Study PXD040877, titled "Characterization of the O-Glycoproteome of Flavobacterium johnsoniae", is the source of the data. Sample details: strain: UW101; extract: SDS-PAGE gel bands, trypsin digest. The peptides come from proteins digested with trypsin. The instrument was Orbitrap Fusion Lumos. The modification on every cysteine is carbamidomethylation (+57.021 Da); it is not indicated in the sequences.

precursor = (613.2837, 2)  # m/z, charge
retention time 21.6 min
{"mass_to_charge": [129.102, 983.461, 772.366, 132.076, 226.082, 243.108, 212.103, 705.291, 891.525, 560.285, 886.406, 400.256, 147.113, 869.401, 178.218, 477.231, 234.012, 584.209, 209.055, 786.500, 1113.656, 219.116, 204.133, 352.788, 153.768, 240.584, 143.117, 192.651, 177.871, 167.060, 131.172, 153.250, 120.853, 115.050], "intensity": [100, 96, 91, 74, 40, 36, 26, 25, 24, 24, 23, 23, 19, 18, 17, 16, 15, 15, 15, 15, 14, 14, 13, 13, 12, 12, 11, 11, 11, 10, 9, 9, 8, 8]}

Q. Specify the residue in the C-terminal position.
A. Lysine (K).

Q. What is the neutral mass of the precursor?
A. Computed: 1224.553 Da. Method: (m/z − 1.00728) × 2.

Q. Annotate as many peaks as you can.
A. 129.102 y1-H2O | 147.113 y1 | 204.133 y2 | 212.103 PN internal | 226.082 b2-NH3 | 243.108 b2 | 400.256 y4 | 560.285 y5 | 584.209 PNPDC internal | 772.366 y7 | 886.406 y8 | 983.461 y9

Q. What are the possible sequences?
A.
1. NQPNPDCPVGK	secure, 99%

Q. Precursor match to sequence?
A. The calculated m/z comes out at 613.2851, for an error of -2.3 ppm.